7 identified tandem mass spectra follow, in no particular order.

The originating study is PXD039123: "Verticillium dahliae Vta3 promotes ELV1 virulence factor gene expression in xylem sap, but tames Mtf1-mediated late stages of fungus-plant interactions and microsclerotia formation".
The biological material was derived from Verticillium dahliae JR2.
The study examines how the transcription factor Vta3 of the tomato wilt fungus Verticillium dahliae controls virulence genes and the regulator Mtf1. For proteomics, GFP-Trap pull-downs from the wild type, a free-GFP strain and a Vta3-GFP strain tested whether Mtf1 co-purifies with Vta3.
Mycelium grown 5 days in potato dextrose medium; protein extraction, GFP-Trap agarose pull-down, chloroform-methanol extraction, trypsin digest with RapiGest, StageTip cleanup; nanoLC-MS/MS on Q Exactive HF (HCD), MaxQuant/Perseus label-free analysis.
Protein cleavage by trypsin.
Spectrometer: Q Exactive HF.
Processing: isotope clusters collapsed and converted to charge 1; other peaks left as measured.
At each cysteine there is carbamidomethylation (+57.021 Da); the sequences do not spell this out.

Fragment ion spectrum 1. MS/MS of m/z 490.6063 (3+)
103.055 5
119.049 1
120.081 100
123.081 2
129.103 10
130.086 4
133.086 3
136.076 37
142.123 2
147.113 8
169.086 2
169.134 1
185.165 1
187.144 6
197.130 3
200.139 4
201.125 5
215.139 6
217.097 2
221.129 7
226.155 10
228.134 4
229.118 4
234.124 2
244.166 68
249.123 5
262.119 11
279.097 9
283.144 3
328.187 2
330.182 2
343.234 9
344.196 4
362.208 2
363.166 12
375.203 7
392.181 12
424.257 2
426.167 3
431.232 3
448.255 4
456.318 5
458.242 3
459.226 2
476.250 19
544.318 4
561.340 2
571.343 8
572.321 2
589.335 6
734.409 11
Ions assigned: {"147.113": "y1+ +K", "244.166": "y2+ +P", "343.234": "y3+ +V", "456.318": "y4+ +I", "571.343": "y5+ +D", "734.409": "y6+ +Y", "215.139": "b2+ +IT", "362.208": "b3+ +F", "476.250": "b4+ +N", "589.335": "b5+ +L", "129.103": "y1-H2O+", "130.086": "y1-NH3+", "226.155": "y2-H2O+", "197.130": "b2-H2O+", "344.196": "b3-H2O+", "458.242": "b4-H2O+", "459.226": "b4-NH3+", "187.144": "a2+", "448.255": "a4+", "561.340": "a5+", "200.139": "internal NL-CO", "201.125": "internal DI-CO", "221.129": "internal TF-CO", "228.134": "internal NL", "229.118": "internal DI", "234.124": "internal FN-CO", "249.123": "internal TF", "262.119": "internal FN", "279.097": "internal YD", "328.187": "internal DIV", "363.166": "internal TFN", "375.203": "internal FNL", "392.181": "internal YDI", "426.167": "internal FYD", "120.081": "immonium F", "136.076": "immonium Y"}
Putative peptide: ITFNLFYDIVPK
Match confidence: 0.99
Next best: none
Calculated monoisotopic mass: 1468.7966 Da | From protein: Peptidyl-prolyl cis-trans isomerase (BJF96_g9547, A0A2J8BQY5) | Position in protein: 34-45 | Taxon: Verticillium dahliae

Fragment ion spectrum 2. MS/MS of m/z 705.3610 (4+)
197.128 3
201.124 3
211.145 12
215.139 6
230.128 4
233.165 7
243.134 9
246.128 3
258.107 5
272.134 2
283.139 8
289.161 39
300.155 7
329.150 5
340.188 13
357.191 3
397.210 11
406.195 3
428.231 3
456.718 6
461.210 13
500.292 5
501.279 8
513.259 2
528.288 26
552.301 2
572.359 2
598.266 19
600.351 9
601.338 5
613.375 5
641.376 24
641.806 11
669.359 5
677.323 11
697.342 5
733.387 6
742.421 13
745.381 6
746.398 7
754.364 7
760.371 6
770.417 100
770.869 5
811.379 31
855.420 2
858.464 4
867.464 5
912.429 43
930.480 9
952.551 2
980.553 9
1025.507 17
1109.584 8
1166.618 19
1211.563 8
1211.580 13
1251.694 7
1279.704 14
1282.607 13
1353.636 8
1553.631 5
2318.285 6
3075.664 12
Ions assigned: {"289.161": "y2+ +NR", "461.210": "y4+ +GD", "598.266": "y5+ +H", "697.342": "y6+ +V", "754.364": "y7+ +G", "811.379": "y8+ +G", "406.195": "y8++", "912.429": "y9+ +T", "456.718": "y9++", "1025.507": "y10+ +I", "513.259": "y10++", "1211.580": "y12+ +GE", "1282.607": "y13+ +A", "641.806": "y13++", "1353.636": "y14+ +A", "677.323": "y14++", "855.420": "y17++ +GLW", "528.288": "b6+", "641.376": "b7+ +L", "770.417": "b8+ +E", "867.464": "b9+ +P", "980.553": "b10+ +I", "1109.584": "b11+ +E", "1166.618": "b12+ +G", "1279.704": "b13+ +L", "733.387": "b14++ +W", "272.134": "y2-NH3+", "500.292": "a6+", "613.375": "a7+", "742.421": "a8+", "952.551": "a10+", "197.128": "internal IT-H2O", "211.145": "internal PI", "215.139": "internal IT", "243.134": "internal LE", "258.107": "internal AGE", "300.155": "internal IEG", "340.188": "internal LEP", "357.191": "internal GLW", "397.210": "internal PIEG", "428.231": "internal GLWA"}
Putative peptide: RGTGGVLEPIEGLWAAGEITGGVHGDNR
Match confidence: 0.99
Next best: none
Calculated monoisotopic mass: 2817.4158 Da | From protein: Fumarate reductase (BJF96_g720, A0A2J8E302) | Position in protein: 494-521 | Taxon: Verticillium dahliae

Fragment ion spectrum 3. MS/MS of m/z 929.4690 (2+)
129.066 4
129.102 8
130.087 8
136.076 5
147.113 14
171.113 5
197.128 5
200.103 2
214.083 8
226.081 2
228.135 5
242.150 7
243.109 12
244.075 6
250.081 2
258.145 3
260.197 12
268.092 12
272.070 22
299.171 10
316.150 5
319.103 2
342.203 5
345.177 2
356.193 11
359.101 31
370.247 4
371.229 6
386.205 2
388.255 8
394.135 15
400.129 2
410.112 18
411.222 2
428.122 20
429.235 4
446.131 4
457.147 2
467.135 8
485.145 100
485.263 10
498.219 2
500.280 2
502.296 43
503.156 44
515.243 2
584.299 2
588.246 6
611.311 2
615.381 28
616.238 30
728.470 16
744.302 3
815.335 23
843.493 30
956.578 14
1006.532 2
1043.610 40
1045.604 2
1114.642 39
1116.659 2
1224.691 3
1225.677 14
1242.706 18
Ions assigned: {"147.113": "y1+ +K", "260.197": "y2+ +I", "388.255": "y3+ +Q", "502.296": "y4+ +N", "615.381": "y5+ +I", "728.470": "y6+ +I", "843.493": "y7+ +D", "956.578": "y8+ +I", "1043.610": "y9+ +S", "1114.642": "y10+ +A", "1242.706": "y11+ +Q", "272.070": "b2+ +[Gln->pyro-Glu]-QC", "359.101": "b3+ +S", "446.131": "b4+ +S", "503.156": "b5+ +G", "616.238": "b6+ +L", "744.302": "b7+ +Q", "815.335": "b8+ +A", "129.102": "y1-H2O+", "130.087": "y1-NH3+", "370.247": "y3-H2O+", "371.229": "y3-NH3+", "1224.691": "y11-H2O+", "1225.677": "y11-NH3+", "428.122": "b4-H2O+", "485.145": "b5-H2O+", "244.075": "a2+", "588.246": "a6+", "171.113": "internal GL", "200.103": "internal QA", "228.135": "internal IN", "242.150": "internal LQ", "243.109": "internal NQ", "258.145": "internal SGL", "299.171": "internal GLQ", "316.150": "internal SID", "342.203": "internal IDI", "345.177": "internal SSGL", "356.193": "internal INQ", "386.205": "internal SGLQ", "429.235": "internal SIDI"}
Putative peptide: [Gln->pyro-Glu]-QCSSGLQASIDIINQIK
Match confidence: 0.99
Next best: none
Calculated monoisotopic mass: 1856.9302 Da | From protein: 3-ketoacyl-CoA thiolase (BJF96_g2955, A0A2J8E927) | Position in protein: 115-131 | Taxon: Verticillium dahliae

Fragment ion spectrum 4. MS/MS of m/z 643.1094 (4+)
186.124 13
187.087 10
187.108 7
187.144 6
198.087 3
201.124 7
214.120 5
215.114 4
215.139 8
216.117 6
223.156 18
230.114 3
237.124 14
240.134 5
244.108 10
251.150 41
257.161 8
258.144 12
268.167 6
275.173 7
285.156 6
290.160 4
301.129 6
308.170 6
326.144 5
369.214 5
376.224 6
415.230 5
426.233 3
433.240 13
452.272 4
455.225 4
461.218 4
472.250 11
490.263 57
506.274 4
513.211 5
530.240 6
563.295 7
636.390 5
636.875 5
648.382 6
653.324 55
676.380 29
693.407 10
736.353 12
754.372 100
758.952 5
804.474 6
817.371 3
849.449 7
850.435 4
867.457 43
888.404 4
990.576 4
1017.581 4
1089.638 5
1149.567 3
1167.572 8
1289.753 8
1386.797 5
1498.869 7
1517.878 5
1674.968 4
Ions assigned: {"275.173": "y2+ +QK", "376.224": "y3+ +T", "433.240": "y4+ +G", "490.263": "y5+ +G", "653.324": "y6+ +Y", "754.372": "y7+ +T", "867.457": "y8+ +L", "1167.572": "y11+ +GGW", "251.150": "b2+ +HL", "308.170": "b3+ +G", "506.274": "b5+ +PT", "563.295": "b6+ +G", "676.380": "b7+ +L", "804.474": "b8+ +K", "452.272": "b9++ +V", "990.576": "b10+ +S", "1089.638": "b11+ +V", "1289.753": "b13+ +LS", "758.952": "b16++ +LGG", "257.161": "y2-H2O+", "258.144": "y2-NH3+", "415.230": "y4-H2O+", "472.250": "y5-H2O+", "237.124": "y5-NH3++", "736.353": "y7-H2O+", "849.449": "y8-H2O+", "850.435": "y8-NH3+", "1149.567": "y11-H2O+", "290.160": "b3-H2O+", "636.875": "b13-NH3++", "693.407": "b14-NH3++", "1498.869": "b16-H2O+", "223.156": "a2+", "648.382": "a7+", "187.108": "internal VS", "187.144": "internal LT-CO", "201.124": "internal LS", "215.139": "internal LT", "230.114": "internal TQ", "244.108": "internal GW", "268.167": "internal LGP", "301.129": "internal GGW", "369.214": "internal LGPT"}
Putative peptide: HLGPTGLKVSVLSLGGWLTYGGTQK
Match confidence: 0.99
Next best: none
Calculated monoisotopic mass: 2568.4064 Da

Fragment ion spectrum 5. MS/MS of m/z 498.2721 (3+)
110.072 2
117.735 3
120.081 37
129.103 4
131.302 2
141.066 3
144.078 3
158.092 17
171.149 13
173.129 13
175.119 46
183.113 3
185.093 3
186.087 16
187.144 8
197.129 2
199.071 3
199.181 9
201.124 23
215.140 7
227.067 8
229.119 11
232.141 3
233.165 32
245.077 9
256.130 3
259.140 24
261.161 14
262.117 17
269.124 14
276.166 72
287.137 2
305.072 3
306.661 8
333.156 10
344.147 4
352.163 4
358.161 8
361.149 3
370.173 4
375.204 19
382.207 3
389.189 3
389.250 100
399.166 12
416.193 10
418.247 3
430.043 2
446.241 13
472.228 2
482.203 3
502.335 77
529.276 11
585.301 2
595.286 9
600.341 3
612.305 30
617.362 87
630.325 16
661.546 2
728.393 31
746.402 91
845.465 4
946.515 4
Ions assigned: {"175.119": "y1+ +R", "276.166": "y2+ +T", "389.250": "y3+ +I", "502.335": "y4+ +L", "617.362": "y5+ +D", "746.402": "y6+ +E", "845.465": "y7+ +V", "946.515": "y8+ +T", "261.161": "b2+ +LF", "375.204": "b3+ +N", "446.241": "b4+ +A", "158.092": "y1-NH3+", "259.140": "y2-NH3+", "600.341": "y5-NH3+", "728.393": "y6-H2O+", "529.276": "b5-H2O+", "630.325": "b6-H2O+", "233.165": "a2+", "418.247": "a4+", "173.129": "internal TV-CO", "183.113": "internal TV-H2O", "186.087": "internal NA", "187.144": "internal IT-CO", "197.129": "internal IT-H2O", "201.124": "internal TV", "215.140": "internal IT", "227.067": "internal ED-H2O", "229.119": "internal VE", "245.077": "internal ED", "262.117": "internal FN", "269.124": "internal NAT-H2O", "287.137": "internal NAT", "333.156": "internal FNA", "344.147": "internal VED", "358.161": "internal EDL", "120.081": "immonium F"}
Putative peptide: LFNATTVEDLITR
Match confidence: 0.99
Next best: none
Calculated monoisotopic mass: 1491.7933 Da | From protein: Thiamine thiazole synthase (thi4, U6EAH4) | Position in protein: 168-180 | Taxon: Verticillium dahliae

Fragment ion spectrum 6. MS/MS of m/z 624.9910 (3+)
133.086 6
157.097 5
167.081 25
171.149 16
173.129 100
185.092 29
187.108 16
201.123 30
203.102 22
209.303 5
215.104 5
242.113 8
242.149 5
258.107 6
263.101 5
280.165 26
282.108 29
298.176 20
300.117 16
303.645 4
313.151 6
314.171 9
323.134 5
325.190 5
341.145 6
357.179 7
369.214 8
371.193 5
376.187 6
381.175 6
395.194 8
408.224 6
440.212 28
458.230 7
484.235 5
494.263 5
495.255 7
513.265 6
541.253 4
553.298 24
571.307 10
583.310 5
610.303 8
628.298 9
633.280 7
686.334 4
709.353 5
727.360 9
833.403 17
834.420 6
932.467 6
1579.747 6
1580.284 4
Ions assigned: {"203.102": "y2+ +SP", "201.123": "b2+ +TV", "571.307": "b6+", "833.403": "b8+ +FD", "932.467": "b9+ +V", "185.092": "y2-H2O+", "242.113": "y3-H2O+", "313.151": "y4-H2O+", "513.265": "y6-H2O+", "440.212": "b5-H2O+", "553.298": "b6-H2O+", "173.129": "a2+", "187.108": "internal DV-CO", "215.104": "internal DV", "242.149": "internal GAL", "258.107": "internal EGA", "263.101": "internal FD", "280.165": "internal PSI-H2O", "282.108": "internal DPS-H2O", "298.176": "internal PSI", "300.117": "internal DPS", "314.171": "internal DVV", "357.179": "internal VEGA", "369.214": "internal PSIA", "371.193": "internal EGAL", "376.187": "internal LFD"}
Putative peptide: TVEGALFDVVVDPSIAGSP
Match confidence: 0.90
Next best: none
Calculated monoisotopic mass: 1871.9517 Da

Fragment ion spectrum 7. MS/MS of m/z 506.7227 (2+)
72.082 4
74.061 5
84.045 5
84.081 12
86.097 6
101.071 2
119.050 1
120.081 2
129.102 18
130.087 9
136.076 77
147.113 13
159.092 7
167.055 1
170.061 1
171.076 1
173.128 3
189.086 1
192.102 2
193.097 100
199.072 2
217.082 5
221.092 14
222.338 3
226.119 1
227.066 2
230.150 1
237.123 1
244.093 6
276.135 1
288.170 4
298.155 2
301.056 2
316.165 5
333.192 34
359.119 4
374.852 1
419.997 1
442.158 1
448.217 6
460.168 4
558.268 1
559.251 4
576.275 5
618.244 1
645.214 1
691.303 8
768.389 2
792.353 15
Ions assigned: {"147.113": "y1+ +K", "333.192": "y2+ +W", "448.217": "y3+ +D", "576.275": "y4+ +Q", "691.303": "y5+ +D", "792.353": "y6+ +T", "221.092": "b2+ +GY", "129.102": "y1-H2O+", "130.087": "y1-NH3+", "316.165": "y2-NH3+", "558.268": "y4-H2O+", "559.251": "y4-NH3+", "193.097": "a2+", "189.086": "internal TD-CO", "199.072": "internal TD-H2O", "217.082": "internal TD", "244.093": "internal DQ", "359.119": "internal DQD", "460.168": "internal TDQD", "74.061": "immonium T", "84.045": "immonium Q-NH3", "84.081": "immonium K-NH3", "101.071": "immonium Q", "136.076": "immonium Y", "159.092": "immonium W"}
Putative peptide: GYTDQDWK
Match confidence: 0.99
Next best: none
Calculated monoisotopic mass: 1011.4298 Da | From protein: Transketolase (BJF96_g2608, A0A2J8FS45) | Position in protein: 2-9 | Taxon: Verticillium dahliae